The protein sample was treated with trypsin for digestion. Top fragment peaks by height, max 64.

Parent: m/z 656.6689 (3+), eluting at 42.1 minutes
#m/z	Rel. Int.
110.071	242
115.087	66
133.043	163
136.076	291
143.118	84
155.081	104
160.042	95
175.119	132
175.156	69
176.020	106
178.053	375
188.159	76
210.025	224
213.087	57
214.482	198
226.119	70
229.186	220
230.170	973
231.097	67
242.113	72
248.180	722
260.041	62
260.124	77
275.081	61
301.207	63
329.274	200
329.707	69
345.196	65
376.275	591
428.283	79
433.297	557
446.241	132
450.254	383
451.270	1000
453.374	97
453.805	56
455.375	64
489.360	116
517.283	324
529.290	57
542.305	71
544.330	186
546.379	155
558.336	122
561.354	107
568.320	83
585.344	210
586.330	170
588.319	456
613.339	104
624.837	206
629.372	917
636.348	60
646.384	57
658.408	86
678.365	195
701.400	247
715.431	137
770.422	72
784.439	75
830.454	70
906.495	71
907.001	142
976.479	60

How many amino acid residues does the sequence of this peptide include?
Residue count: 14.

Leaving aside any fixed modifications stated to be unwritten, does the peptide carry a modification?
Yes, this peptide has a TMT 6/10/11-plex tag on the N-terminus, carbamidomethylation on C6 and a TMT 6/10/11-plex tag on K14.

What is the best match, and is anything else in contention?
[+229.1629]-ATDALC[+57.0215]NYDGPQGK[+229.1629] (99%)

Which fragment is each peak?
mz,ion
230.170,cleaved tag
376.275,y1
433.297,y2
588.319,b4
517.283,b3
136.076,immonium Y
701.400,b5
544.330,y3-NH3
133.043,immonium C(cam)
715.431,y5
561.354,y3
658.408,y4
830.454,y6
329.707,y4^2
301.207,b1